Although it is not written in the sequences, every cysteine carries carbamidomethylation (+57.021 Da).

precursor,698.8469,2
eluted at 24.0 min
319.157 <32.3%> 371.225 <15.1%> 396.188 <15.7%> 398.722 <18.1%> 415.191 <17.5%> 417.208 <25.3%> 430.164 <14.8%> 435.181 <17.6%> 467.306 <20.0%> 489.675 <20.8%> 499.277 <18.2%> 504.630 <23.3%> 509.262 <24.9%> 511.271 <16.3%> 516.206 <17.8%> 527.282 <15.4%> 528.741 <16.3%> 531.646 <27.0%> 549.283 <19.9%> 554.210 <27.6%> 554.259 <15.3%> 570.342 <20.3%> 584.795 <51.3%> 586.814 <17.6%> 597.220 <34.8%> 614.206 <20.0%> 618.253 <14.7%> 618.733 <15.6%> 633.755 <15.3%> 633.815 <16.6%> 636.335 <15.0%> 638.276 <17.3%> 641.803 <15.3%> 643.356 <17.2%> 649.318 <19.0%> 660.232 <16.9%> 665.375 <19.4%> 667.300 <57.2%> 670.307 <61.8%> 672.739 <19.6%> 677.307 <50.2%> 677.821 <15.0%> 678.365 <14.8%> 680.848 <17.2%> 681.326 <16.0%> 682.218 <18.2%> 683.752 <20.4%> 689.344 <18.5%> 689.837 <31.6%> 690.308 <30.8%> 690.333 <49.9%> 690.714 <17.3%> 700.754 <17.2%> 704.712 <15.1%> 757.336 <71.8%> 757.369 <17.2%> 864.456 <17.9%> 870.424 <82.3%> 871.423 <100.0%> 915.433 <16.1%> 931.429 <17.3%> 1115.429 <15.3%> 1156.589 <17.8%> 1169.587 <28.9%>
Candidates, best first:
1. EVANILSHVDN[Deamidated]GK, 35%
What each peak is:
319.157: y3
396.188: b4-H2O
509.262: b5-H2O
527.282: b5
549.283: y10++
584.795: y11++
670.307: y6
689.837: parent-H2O++
690.333: parent-NH3++
757.336: y7
864.456: b8
870.424: y8

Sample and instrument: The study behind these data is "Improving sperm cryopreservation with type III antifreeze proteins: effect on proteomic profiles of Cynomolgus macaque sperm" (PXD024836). Sample conditions: organism: Macaca fascicularis; material: sperm. Peptides were generated by digestion with trypsin. MS used: timsTOF Pro.